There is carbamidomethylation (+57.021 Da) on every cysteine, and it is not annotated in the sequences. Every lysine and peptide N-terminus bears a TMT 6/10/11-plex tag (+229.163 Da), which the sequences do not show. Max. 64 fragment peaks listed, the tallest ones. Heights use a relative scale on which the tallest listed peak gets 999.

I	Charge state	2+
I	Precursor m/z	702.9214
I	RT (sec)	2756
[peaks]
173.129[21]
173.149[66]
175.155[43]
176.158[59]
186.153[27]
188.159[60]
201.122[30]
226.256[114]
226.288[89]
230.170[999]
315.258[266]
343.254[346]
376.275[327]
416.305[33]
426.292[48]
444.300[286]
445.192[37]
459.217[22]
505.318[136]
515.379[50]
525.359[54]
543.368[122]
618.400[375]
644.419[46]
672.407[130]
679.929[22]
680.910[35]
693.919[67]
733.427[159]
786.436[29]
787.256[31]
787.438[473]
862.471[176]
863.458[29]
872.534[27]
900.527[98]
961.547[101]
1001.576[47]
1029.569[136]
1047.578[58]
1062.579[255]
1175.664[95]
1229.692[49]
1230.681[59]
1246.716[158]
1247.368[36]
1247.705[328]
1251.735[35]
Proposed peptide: LTVEDLEK
Match probability: 99%
Not ruled out: n/a
Modifications: only the fixed ones | Theoretical neutral mass: 1403.8277 Da | Mass error: +0.4 ppm | Matched intensity: 77% | Source protein: Microtubule-associated protein RP/EB family member 1 (MAPRE1, Q15691) | Neutral mass: 1403.828 Da | Order not fixed by the main ion series: none
Peak annotations: 173.13 is int. TV-CO, 201.12 is int. TV, 230.17 is cleaved tag, 315.26 is a1, 343.25 is b1, 376.28 is y1, 416.31 is a2, 426.29 is b2-H2O, 444.30 is b2, 445.19 is int. TVED, 505.32 is y2, 515.38 is a3, 525.36 is b3-H2O, 543.37 is b3, 618.40 is y3, 644.42 is a4, 672.41 is b4, 693.92 is prec-H2O++, 733.43 is y4, 787.44 is b5, 862.47 is y5, 900.53 is b6, 961.55 is y6, 1001.58 is a7, 1029.57 is b7, 1062.58 is y7

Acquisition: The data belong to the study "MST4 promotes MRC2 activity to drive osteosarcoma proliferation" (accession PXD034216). Sample from Homo sapiens. Sample conditions: strain: SaOS-2; material: osteosarcoma cells; tmt mix: MST4 overexpression and empty vector control, three replicates each. Digest: trypsin. Measured on Orbitrap Fusion (HCD).